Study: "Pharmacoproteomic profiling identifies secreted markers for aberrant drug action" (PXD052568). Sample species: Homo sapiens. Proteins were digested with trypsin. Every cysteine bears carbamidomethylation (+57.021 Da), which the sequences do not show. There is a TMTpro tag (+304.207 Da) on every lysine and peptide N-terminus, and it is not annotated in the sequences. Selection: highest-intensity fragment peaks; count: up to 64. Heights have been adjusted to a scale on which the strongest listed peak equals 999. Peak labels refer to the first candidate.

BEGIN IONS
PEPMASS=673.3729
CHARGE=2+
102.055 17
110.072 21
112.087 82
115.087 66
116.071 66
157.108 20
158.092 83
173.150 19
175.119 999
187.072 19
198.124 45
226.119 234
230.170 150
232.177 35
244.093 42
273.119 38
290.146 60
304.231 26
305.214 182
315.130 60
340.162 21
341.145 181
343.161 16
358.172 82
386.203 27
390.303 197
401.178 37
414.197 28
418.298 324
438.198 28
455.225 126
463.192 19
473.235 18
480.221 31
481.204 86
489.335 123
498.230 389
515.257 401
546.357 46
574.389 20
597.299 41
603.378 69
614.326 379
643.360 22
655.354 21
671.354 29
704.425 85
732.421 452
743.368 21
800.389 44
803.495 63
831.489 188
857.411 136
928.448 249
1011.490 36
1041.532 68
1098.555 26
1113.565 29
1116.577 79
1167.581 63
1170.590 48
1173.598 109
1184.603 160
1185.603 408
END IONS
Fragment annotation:
y1 175.119
b5 732.421
y4 515.257
y4-NH3 498.230
y5 614.326
b1 418.298
y9 928.448
internal PQ 226.119
a1 390.303
b6 831.489
whole tag 305.214
internal PQD 341.145
y8 857.411
b2 489.335
a5 704.425
y1-NH3 158.092
R-NH3 immonium 112.087
b4 603.378
a6 803.495
y2 290.146
internal AGGE 315.130
b3 546.357
internal PQ-CO 198.124
y7 800.389
internal QD 244.093
y5-NH3 597.299
y2-NH3 273.119
y3-NH3 401.178
y6 743.368
y1-H2O 157.108
internal GE 187.072
E immonium 102.055
internal GGEV 343.161
Sequence: LAGGEVPQDR
How sure: very high
Lower-ranked matches: none found
Calculated mass: 1344.7322 Da
Explained intensity: 73%
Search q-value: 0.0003
Protein: Arylsulfatase L (ARSL, P51690)
Neutral mass: 1344.731 Da